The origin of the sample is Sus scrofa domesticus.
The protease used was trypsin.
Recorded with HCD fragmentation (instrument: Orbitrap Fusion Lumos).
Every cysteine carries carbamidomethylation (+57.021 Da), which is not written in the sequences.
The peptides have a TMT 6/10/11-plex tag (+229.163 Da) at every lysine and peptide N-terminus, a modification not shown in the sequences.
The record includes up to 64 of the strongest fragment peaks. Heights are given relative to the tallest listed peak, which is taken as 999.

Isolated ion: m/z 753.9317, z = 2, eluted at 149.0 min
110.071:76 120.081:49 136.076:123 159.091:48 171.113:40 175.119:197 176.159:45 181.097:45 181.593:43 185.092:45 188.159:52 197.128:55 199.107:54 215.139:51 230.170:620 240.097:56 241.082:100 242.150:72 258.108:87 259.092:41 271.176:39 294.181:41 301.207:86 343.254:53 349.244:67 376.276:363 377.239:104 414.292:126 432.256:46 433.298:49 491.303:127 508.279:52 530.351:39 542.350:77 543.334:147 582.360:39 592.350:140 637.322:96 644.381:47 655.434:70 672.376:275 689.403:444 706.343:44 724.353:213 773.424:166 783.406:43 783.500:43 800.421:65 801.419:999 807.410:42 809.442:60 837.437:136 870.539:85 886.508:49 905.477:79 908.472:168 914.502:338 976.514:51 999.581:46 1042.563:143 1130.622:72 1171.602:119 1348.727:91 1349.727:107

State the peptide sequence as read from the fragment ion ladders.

The neutral mass of the precursor (m/z 753.9317, 2+) is 1505.849 Da.

The y series is read from the C-terminus and starts from water plus a proton (19.018):
y1 175.119: +156.101 = R
y? 783.500: +608.381 = a stretch of undetermined residues
y? 870.539: +87.039 = S
y? 999.581: +129.042 = E
y? 1130.622: +131.041 = M
What is left from the last y ion to MH+: 376.23 = F with the terminal +229.16

b series, read from the N-terminus, beginning at a proton (1.007):
b1 377.239: +376.232 = F with the terminal +229.16
b2 508.279: +131.040 = M
b3 637.322: +129.043 = E
b4 724.353: +87.031 = S
b5 837.437: +113.084 = L/I
b6 908.472: +71.035 = A

The complement of y 175.119 lies 424.27 from b 908.472: a stretch of undetermined residues

What the steps support is FMESLA{424.27}R; they leave the rest open. Leu and Ile weigh the same, so both are written L.

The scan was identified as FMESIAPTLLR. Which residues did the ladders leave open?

424.27 = PTLL (calculated 424.269)
Peptide mass: 1505.848 Da (calculated).

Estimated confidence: 99%
Interpreted peaks:
120.081: imm. F
175.119: y1
230.170: intact tag
271.176: y2-NH3
349.244: a1
377.239: b1
508.279: b2
582.360: y5-NH3
637.322: b3
706.343: b4-H2O
724.353: b4
783.500: y7
809.442: a5
837.437: b5
870.539: y8
908.472: b6
999.581: y9
1130.622: y10